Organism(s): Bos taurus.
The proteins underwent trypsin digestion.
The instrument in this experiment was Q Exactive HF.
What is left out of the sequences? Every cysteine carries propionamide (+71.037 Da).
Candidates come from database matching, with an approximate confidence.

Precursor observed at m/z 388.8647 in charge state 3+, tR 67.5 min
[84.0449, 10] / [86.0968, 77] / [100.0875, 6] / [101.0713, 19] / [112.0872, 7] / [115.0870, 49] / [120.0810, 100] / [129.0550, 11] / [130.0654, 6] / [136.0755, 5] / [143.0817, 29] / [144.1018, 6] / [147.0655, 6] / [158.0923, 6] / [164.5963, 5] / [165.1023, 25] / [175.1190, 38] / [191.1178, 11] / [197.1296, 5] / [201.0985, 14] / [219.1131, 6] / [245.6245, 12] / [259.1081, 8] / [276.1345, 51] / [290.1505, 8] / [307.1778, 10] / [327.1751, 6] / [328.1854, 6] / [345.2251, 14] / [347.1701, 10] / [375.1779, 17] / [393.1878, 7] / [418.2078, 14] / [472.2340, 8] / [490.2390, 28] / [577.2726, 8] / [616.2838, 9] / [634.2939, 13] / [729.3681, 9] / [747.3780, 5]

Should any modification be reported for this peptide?
Yes, the peptide has dioxidation on W9.

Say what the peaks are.
imm Q-17 at 84.0449; imm L/I at 86.0968; imm Q at 101.0713; imm R-17 at 112.0872; a2 at 115.0870; imm F at 120.0810; b2 at 143.0817; y1-17 at 158.0923; y1 at 175.1190; internal-AF-28 at 191.1178; internal-AF at 219.1131; y3^2 at 245.6245; internal-FQ at 276.1345; b3 at 290.1505; internal-AFQ at 347.1701; y2-18 at 375.1779; y2 at 393.1878; b4 at 418.2078; y3 at 490.2390; y4 at 577.2726; y5-18 at 616.2838; y5 at 634.2939; y6-18 at 729.3681; y6 at 747.3780

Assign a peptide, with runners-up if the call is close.
* AAFQLGSPW[Dioxidation]R: high, 90%

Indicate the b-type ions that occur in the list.
b2, b3 and b4.

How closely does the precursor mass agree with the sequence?
Since the calculated m/z is 388.8647, the error works out to -0.1 ppm.

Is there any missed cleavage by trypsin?
None were missed.

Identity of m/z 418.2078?
At m/z 418.2078: b4, corresponding to the first 4 residues (AAFQ), charge 1+.